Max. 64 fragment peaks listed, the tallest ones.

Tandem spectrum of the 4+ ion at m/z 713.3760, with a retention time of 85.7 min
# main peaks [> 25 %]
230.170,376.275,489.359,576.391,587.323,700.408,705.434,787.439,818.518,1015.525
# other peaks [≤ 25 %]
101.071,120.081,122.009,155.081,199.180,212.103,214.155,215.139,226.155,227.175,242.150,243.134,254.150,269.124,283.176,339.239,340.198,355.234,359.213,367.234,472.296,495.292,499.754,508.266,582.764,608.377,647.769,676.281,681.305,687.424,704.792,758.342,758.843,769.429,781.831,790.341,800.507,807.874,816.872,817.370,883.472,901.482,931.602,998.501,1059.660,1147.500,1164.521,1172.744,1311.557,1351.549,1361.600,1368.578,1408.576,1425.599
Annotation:
mz,ion
376.275,y1
489.359,y2
576.391,y3
705.434,y4
818.518,y5
931.602,y6
1059.660,y7
1172.744,y8
359.213,b1
472.296,b2
587.323,b3
700.408,b4
787.439,b5
901.482,b6
1015.525,b7
1164.521,b8
1311.557,b9
1368.578,b10
1425.599,b11
687.424,y4-H2O
800.507,y5-H2O
769.429,b5-H2O
883.472,b6-H2O
998.501,b7-NH3
1147.500,b8-NH3
1351.549,b10-NH3
1361.600,b11-CH4SO
1408.576,b11-NH3
155.081,internal-GP
199.180,internal-LL-CO
212.103,internal-GGP
214.155,internal-LQ-CO
215.139,internal-LE-CO
227.175,internal-LL
242.150,internal-LQ
243.134,internal-LE
254.150,internal-PGV
269.124,internal-GGPG
355.234,internal-LQL
367.234,internal-PGVL
495.292,internal-PGVLQ
608.377,internal-PGVLQL
101.071,immonium Q
230.170,whole tag
Best match: [+229.1629]-ELDLSNNC[+45.9877]M[+15.9949]GGPGVLQLLESLK[+229.1629]
Certainty: 0.99
Modifications: a TMT 6/10/11-plex tag on the N-terminus, methylthio (MMTS) blocking on C8, oxidation on M9 and a TMT 6/10/11-plex tag on K22; Calculated monoisotopic mass: 2849.4743 Da; Precursor error: +0.2 ppm; Backbone bonds with an ion: 19 of 21; Protein's organism: Mus musculus; Observed mass: 2849.475 Da

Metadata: Organism(s): Mus musculus. Sample conditions: strain: C57BL/6J; material: quadriceps muscle; extract: TiO2 phosphopeptide enrichment (acetyl-lysine flow-through); sex: female; mixed groups: young, aged, aged + Corylin, pooled reference. Proteins were proteolysed with trypsin. Recorded on Orbitrap Fusion Lumos.